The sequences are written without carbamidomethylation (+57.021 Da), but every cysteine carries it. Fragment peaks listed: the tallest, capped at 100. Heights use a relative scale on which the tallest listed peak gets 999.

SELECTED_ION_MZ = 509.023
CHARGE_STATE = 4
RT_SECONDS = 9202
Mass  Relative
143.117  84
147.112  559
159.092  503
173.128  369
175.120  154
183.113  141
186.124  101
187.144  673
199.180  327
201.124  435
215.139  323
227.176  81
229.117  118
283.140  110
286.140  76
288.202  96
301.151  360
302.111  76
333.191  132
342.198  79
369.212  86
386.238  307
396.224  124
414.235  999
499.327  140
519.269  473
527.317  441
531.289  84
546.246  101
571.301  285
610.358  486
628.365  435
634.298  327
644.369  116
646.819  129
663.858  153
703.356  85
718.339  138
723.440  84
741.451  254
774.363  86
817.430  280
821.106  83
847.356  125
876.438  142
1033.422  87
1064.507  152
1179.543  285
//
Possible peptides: {"KGDILTLLN[Deamidated]STNKDWWK": "98%"}
Elemental formula: C93H145N23O28
Monoisotopic mass: 2032.0629 Da
Share of listed intensity explained: 77%
Bonds covered: 13 of 16
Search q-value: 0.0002
Protein's organism: Mus musculus
Residues the ladder does not order: K1-G2, S10-T11, N12-K13
Interpreted peaks: 414.235 = b4, 187.144 = internal LT-CO, 147.112 = y1, 159.092 = immonium W, 610.358 = b6-H2O, 519.269 = y3, 527.317 = b5, 201.124 = internal DI-CO, 628.365 = b6, 301.151 = b3, 199.180 = internal IL-CO, 634.298 = y4, 215.139 = internal LT, 386.238 = a4, 1179.543 = y9, 741.451 = b7, 1064.507 = y8, 876.438 = y6, 499.327 = a5, 333.191 = y2, 646.819 = y10²⁺, 396.224 = b4-H2O, 229.117 = internal DI, 283.140 = b3-H2O, 186.124 = b2, 703.356 = y11²⁺, 723.440 = b7-H2O, 227.176 = internal IL, 286.140 = internal GDI, 302.111 = internal DW

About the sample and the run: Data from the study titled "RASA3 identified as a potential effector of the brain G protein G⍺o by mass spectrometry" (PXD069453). Biological source: Mus musculus. The sample: material: whole brain lysate immunoprecipitate; treatment: anti-Gαo IP, GTPγS; dose: 100 µM nucleotide; extract: gel plug in-gel tryptic digest. Proteolysis: trypsin. The measurements were made on Q Exactive Plus.